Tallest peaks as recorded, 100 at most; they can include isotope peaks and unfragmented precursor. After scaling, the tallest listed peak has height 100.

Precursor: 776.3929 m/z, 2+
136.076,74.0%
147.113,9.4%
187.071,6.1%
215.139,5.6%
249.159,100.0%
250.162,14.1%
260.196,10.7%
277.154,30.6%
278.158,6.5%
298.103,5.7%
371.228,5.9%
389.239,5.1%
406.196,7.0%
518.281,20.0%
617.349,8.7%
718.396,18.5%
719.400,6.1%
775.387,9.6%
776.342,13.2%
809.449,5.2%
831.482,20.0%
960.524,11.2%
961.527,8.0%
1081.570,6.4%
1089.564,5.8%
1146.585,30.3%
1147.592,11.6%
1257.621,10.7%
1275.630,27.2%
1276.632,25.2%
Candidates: {"YLEGEELTVEEIK": "probable", "YLEGEELSIEEIK": "unlikely", "YLEGEELTIDEIK": "unlikely"}
Modifications: none; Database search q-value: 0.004; Order not fixed by the main ion series: Y1-L2
Ions assigned (best match):
249.159,a2
136.076,Y immonium
277.154,b2
1146.585,y10
1275.630,y11
1276.632,y11 M+1
518.281,y4
831.482,y7
718.396,y6
250.162,a2 M+1
1147.592,y10 M+1
960.524,y8
1257.621,y11-18
260.196,y2
147.113,y1
617.349,y5
961.527,y8 M+1
406.196,b3
278.158,b2 M+1
719.400,y6 M+1
187.071,internal EG
371.228,y3-18
1089.564,y9
215.139,internal LT
389.239,y3

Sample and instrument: Conditions of this sample: material: biological traces on historical clothing; extract: SDS-PAGE single band, trypsin digest. enzyme=trypsin. Data were collected on Orbitrap Astral.